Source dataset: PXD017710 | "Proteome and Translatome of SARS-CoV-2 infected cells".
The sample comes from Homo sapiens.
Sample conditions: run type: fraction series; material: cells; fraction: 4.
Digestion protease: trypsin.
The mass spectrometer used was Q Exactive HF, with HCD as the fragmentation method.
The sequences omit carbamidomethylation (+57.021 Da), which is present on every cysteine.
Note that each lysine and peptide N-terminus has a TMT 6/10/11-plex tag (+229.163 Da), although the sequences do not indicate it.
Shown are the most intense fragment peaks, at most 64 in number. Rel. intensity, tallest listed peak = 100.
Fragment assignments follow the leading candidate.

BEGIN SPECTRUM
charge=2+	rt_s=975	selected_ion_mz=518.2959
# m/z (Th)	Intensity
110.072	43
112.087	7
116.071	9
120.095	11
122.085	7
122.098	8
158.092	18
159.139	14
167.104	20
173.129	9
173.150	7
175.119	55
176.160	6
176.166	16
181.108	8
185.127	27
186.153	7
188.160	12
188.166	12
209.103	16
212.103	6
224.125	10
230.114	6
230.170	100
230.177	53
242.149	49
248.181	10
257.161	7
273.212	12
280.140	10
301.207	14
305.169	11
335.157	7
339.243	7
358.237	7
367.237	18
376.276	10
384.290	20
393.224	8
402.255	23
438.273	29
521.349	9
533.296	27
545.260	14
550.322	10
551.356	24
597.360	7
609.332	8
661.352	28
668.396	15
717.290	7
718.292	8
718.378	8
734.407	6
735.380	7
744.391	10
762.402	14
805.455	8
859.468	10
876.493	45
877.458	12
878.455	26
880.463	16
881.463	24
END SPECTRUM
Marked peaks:
m/z 112.087: immonium R-NH3
m/z 158.092: y1-NH3
m/z 175.119: y1
m/z 230.170: whole tag
m/z 257.161: y2-NH3
m/z 273.212: a1
m/z 301.207: b1
m/z 402.255: b2
m/z 533.296: b3
m/z 661.352: b4
m/z 734.407: a5
m/z 735.380: y6
m/z 744.391: b5-H2O
m/z 762.402: b5
Match: ATMQTVR (confidence 0.99)
Mods: only the fixed ones; Monoisotopic mass: 1034.5746 Da; Error: +2.6 ppm; Share of listed intensity explained: 31%; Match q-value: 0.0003; Protein match: Inositol polyphosphate-5-phosphatase A (INPP5A, Q14642); Taxon: Homo sapiens; Measured neutral mass: 1034.577 Da; Stretches of unproven order: none